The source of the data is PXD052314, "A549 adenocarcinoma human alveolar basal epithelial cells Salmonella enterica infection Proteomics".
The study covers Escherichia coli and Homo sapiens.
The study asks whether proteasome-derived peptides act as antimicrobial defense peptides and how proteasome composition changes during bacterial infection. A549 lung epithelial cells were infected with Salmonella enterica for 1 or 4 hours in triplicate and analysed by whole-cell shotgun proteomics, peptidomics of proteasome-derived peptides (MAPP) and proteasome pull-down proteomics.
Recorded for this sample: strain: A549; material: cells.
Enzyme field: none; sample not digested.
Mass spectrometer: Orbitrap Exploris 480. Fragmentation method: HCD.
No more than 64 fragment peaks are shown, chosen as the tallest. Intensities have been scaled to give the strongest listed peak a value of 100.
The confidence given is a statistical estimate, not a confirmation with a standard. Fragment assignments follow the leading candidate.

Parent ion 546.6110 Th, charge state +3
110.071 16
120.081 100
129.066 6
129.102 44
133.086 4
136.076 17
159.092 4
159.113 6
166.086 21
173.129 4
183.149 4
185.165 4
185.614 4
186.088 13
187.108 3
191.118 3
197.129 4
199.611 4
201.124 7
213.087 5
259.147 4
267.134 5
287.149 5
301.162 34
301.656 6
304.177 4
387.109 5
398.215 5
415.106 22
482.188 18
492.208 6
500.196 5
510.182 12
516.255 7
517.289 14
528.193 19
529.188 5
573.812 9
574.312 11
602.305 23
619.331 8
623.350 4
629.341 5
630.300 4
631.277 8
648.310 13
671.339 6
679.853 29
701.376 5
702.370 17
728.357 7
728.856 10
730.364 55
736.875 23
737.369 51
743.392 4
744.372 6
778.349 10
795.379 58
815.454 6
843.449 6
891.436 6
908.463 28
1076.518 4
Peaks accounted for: y1+ +F (166.086), y4+ +PDN (492.208), y5+ +R (648.310), y6+ +F (795.379), y7+ +I (908.463), b3+ +RSG (301.162), b4+ +P (398.215), b4++ (199.611), b6+ +FG (602.305), b6++ (301.656), b7+ +Q (730.364), b8+ +I (843.449), b10++ +FR (573.812), b12++ +PD (679.853), b13++ +N (736.875), y5-H2O+ (630.300), y6-NH3+ (778.349), y7-NH3+ (891.436), y9-NH3+ (1076.518), b12-NH3++ (671.339), b13-NH3++ (728.357), a6+ (574.312), a7+ (702.370), a8+ (815.454), internal GQ (186.088), internal PD (213.087), internal FR (304.177), internal FRPD (516.255), imm F (120.081), b13-NH3++ iso1 (728.856)
Rank 1: RSGPFGQIFRPDNF (uncertain, 50%) or RSGPFGQLFRPDNF (uncertain, 50%)